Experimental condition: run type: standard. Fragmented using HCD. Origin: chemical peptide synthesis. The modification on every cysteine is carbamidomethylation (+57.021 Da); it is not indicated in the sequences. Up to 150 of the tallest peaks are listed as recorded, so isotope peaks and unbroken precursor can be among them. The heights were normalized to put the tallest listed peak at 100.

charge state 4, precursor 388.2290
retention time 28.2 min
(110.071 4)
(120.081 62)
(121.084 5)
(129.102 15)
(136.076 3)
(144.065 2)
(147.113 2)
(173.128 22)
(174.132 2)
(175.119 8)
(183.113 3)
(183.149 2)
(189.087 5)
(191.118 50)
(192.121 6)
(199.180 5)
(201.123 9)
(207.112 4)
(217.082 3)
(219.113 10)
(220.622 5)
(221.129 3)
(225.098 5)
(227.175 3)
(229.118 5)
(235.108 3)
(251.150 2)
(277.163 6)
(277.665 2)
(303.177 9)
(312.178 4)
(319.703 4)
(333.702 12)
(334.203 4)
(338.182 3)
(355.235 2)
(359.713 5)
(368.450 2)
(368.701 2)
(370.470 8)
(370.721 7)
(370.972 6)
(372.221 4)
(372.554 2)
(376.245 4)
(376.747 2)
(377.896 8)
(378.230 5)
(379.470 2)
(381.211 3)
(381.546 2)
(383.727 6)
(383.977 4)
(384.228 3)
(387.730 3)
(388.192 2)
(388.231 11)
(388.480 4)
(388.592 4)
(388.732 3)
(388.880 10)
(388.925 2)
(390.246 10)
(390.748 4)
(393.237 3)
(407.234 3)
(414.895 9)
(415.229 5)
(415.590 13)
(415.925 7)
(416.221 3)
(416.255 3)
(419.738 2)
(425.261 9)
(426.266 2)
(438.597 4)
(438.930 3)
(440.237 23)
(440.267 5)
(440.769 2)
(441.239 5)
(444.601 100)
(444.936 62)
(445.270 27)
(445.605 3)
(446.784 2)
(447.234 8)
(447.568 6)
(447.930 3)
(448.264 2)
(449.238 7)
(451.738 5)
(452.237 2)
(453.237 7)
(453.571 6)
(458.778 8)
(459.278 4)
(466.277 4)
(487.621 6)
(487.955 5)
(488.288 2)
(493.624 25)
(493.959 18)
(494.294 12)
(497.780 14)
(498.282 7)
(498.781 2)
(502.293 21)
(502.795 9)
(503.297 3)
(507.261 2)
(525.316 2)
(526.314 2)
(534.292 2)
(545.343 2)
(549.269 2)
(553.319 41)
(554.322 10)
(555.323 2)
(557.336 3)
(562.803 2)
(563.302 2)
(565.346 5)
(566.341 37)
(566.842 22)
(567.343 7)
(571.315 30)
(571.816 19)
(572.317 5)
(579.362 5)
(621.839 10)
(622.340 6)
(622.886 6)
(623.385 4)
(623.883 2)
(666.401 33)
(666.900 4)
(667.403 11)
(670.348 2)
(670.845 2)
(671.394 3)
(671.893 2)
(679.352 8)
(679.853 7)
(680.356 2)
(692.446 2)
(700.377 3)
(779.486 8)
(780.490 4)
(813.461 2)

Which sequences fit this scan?
AFSLKSHLILHQR
Conf.: 99%

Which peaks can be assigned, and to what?
110.071 [imm(H)], 120.081 [imm(F)], 121.084 [imm(F) M+1], 173.128 [internal SL-CO], 174.132 [internal SL-CO M+1], 175.119 [y1], 183.113 [internal SL-H2O], 191.118 [a2], 192.121 [a2 M+1], 199.180 [internal LI-CO], 201.123 [internal SL], 207.112 [internal FS-CO], 219.113 [b2], 220.622 [y3^2], 225.098 [internal SH], 227.175 [internal LI], 235.108 [internal FS], 251.150 [internal HL], 277.163 [y4^2], 277.665 [y4^2 M+1], 303.177 [y2], 333.702 [y5^2], 334.203 [y5^2 M+1], 338.182 [internal SHL], 370.470 [y12^4], 370.721 [y12^4 M+1], 370.972 [y12^4 M+2], 377.896 [y9^3], 378.230 [y9^3 M+1], 383.727 [parent-H2O^4], 383.977 [parent-H2O^4 M+1], 384.228 [parent-H2O^4 M+2], 388.231 [parent^4], 388.480 [parent^4 M+1], 388.732 [parent^4 M+2], 390.246 [y6^2], 390.748 [y6^2 M+1], 415.590 [y10^3], 415.925 [y10^3 M+1], 416.255 [y10^3 M+2], 440.237 [y3], 441.239 [y3 M+1], 444.601 [y11^3], 444.936 [y11^3 M+1], 445.270 [y11^3 M+2], 445.605 [y11^3 M+3], 458.778 [y7^2], 459.278 [y7^2 M+1], 466.277 [internal LKSH], 493.624 [y12^3], 493.959 [y12^3 M+1], 494.294 [y12^3 M+2], 502.293 [y8^2], 502.795 [y8^2 M+1], 503.297 [y8^2 M+2], 553.319 [y4], 554.322 [y4 M+1], 555.323 [y4 M+2], 557.336 [y9-H2O^2], 566.341 [y9^2], 566.842 [y9^2 M+1], 567.343 [y9^2 M+2], 622.886 [y10^2], 623.385 [y10^2 M+1], 623.883 [y10^2 M+2], 666.401 [y5], 667.403 [y5 M+1], 779.486 [y6], 780.490 [y6 M+1]